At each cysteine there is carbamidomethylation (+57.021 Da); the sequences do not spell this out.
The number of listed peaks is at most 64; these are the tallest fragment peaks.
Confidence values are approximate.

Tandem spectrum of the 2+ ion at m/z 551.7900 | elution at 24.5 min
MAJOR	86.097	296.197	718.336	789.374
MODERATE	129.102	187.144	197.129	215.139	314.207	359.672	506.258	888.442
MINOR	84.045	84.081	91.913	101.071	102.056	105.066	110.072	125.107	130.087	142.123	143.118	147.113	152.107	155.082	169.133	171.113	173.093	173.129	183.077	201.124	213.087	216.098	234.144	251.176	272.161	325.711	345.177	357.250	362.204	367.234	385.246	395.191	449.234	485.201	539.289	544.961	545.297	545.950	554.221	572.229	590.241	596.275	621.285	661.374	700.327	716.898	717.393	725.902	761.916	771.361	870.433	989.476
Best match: LTVAPDGSQSK
How sure: confident
Not ruled out: nothing close
Mods: none
Formula: C46H79N13O18
Theoretical neutral mass: 1101.5666 Da
Error: -1.0 ppm
Intensity explained: 88%
Bonds covered: 9 of 10
Protein: Protein naked cuticle homolog 1 (NKD1, Q969G9)
Protein's organism: Homo sapiens
Stretches of unproven order: L1-T2
Assigned peaks: 84.045 = imm Q-NH3, 84.081 = imm K-NH3, 86.097 = imm L/I, 101.071 = imm Q, 129.102 = y1-H2O, 130.087 = y1-NH3, 143.118 = int(VA-CO), 147.113 = y1, 171.113 = int(VA), 173.129 = int(TV-CO), 187.144 = a2, 197.129 = b2-H2O, 201.124 = int(TV), 213.087 = int(PD), 215.139 = b2, 216.098 = int(SQ), 234.144 = y2, 272.161 = int(TVA), 296.197 = b3-H2O, 314.207 = b3, 345.177 = y3-NH3, 357.250 = a4, 359.672 = y7^2, 362.204 = y3, 367.234 = b4-H2O, 385.246 = b4, 395.191 = y8^2, 449.234 = y4, 485.201 = int(PDGSQ), 506.258 = y5, 572.229 = int(PDGSQS), 621.285 = y6, 700.327 = y7-H2O, 718.336 = y7, 771.361 = y8-H2O, 789.374 = y8, 870.433 = y9-H2O, 888.442 = y9

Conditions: Sample origin: Homo sapiens. Sample details: strain: U2OS; extract: His10-SUMO-2 conjugate purification (denaturing). Digestion was done with trypsin. For these spectra the fragmentation method was HCD.